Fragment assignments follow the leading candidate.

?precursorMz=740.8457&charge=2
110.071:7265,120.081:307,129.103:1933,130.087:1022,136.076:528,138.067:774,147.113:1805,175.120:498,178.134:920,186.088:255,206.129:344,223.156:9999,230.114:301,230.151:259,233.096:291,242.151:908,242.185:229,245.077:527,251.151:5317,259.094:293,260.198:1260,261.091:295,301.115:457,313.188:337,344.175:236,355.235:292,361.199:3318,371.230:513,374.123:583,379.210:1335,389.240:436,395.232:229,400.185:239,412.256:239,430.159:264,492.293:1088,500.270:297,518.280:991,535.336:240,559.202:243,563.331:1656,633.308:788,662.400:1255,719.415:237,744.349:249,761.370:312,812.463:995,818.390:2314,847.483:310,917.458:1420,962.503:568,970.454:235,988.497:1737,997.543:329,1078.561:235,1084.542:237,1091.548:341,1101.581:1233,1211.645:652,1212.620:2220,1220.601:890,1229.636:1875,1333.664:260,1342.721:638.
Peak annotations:
120.081	imm(F)
175.120	y1
233.096	a2
261.091	b2
1220.601	y10
Assignment: MEGEFQNQLTQR, probability 45%

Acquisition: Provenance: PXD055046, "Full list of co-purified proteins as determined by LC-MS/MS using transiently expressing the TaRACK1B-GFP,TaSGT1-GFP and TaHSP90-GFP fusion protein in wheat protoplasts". The sample under study is from Triticum aestivum. Sample details: material: protoplasts; genotype: transient expression of TaSGT1-GFP; treatment: bait TaSGT1-GFP; time: 16 h after transfection; extract: immunoprecipitation eluate. Proteins were subjected to digestion with trypsin. Peptide fragmentation: HCD.